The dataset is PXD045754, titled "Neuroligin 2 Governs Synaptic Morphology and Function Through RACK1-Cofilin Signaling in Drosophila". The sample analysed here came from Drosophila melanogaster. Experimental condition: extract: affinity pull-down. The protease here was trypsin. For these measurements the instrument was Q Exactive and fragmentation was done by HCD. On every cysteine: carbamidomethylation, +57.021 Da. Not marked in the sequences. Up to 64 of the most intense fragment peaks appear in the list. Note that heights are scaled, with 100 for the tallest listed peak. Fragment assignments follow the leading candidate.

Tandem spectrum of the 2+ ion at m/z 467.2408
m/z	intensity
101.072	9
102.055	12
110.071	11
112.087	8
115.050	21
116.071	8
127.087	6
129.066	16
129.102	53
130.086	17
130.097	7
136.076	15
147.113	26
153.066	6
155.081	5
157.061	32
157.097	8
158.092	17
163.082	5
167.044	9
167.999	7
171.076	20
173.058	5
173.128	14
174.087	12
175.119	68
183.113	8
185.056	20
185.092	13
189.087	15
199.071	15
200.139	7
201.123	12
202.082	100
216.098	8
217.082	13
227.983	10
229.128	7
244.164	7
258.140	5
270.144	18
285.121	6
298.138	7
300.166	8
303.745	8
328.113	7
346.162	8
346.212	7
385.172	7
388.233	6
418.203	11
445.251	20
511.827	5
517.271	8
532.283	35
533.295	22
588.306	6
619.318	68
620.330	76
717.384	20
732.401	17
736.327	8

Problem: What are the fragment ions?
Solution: {"y1": 175.119, "y4": 388.233, "y5": 445.251, "y6": 532.283, "y7": 619.318, "y8": 732.401, "b2": 202.082, "y1-NH3": 158.092, "y2-NH3": 229.128, "y3-NH3": 300.166, "b2-NH3": 185.056, "b3-NH3": 298.138, "b4-NH3": 385.172, "a2": 174.087, "internal SGA": 216.098, "immonium R-NH3": 112.087}

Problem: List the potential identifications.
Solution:
1. SNISSGAAAR - 0.99